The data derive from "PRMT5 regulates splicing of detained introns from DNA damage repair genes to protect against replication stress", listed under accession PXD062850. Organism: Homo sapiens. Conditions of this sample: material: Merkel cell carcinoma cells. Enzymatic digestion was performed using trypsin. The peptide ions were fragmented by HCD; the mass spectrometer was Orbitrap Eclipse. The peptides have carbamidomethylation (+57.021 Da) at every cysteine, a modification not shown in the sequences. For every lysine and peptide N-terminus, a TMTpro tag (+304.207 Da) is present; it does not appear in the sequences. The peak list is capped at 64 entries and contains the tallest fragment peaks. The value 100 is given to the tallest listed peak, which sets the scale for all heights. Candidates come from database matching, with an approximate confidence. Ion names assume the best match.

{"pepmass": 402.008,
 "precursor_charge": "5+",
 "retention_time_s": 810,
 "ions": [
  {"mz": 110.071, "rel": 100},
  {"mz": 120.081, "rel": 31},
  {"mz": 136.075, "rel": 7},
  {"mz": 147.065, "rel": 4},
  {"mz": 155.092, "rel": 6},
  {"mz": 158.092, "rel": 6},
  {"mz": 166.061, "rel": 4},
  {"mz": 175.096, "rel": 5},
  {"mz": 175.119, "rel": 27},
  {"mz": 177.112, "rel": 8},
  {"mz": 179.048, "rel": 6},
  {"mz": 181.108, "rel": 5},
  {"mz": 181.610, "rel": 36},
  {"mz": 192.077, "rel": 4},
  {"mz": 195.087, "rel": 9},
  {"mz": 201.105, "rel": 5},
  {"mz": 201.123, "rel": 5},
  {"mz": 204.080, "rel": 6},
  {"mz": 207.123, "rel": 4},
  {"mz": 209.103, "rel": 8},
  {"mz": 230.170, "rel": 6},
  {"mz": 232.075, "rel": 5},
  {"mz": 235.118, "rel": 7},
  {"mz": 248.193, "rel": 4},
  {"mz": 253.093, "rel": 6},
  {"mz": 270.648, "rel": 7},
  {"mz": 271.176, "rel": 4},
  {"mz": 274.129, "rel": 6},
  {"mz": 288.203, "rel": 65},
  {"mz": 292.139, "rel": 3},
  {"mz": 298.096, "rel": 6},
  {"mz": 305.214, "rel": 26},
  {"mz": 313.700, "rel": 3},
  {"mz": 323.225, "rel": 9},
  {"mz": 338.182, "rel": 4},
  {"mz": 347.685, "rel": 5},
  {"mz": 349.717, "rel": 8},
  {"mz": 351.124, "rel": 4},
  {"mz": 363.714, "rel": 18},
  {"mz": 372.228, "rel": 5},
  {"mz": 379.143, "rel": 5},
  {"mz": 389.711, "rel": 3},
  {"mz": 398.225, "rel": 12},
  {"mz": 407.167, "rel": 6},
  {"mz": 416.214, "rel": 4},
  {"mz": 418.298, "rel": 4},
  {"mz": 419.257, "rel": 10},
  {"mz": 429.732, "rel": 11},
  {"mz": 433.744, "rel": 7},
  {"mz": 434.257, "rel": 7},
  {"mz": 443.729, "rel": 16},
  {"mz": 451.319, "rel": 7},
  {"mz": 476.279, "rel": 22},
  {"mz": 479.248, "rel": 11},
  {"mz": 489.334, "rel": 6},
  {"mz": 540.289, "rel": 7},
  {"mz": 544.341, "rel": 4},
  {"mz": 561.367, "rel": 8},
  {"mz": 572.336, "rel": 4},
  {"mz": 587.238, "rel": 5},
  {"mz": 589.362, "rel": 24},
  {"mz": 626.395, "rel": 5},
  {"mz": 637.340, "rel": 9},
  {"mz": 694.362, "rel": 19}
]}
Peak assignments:
175.119 → y1
288.203 → y2
540.289 → y4
270.648 → y4²⁺
637.340 → y5
694.362 → y6
347.685 → y6²⁺
416.214 → y7²⁺
419.257 → b1
476.279 → b2
589.362 → b3
363.714 → b4²⁺
443.729 → b5²⁺
479.248 → b6²⁺
158.092 → y1-NH3
271.176 → y2-NH3
572.336 → b3-NH3
561.367 → a3
181.108 → AH-CO internal
195.087 → HG internal
204.080 → CA-CO internal
207.123 → PH-CO internal
209.103 → AH internal
232.075 → CA internal
235.118 → PH internal
253.093 → HD internal
292.139 → HGP internal
298.096 → HC internal
379.143 → CAF internal
407.167 → GPHD internal
110.071 → imm H
120.081 → imm F
305.214 → intact tag
Putative peptide: NGLHCAFAHGPHDLR (high, 99%)
Modified residues: only the fixed ones; Monoisotopic mass: 2005.0025 Da; Intensity explained: 70%; Cleavages seen: 12 of 14; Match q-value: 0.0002; From protein: RING finger protein unkempt homolog (UNK, Q9C0B0); Location: 143-157; Order not shown by the fragments: F7-A8, H12-D13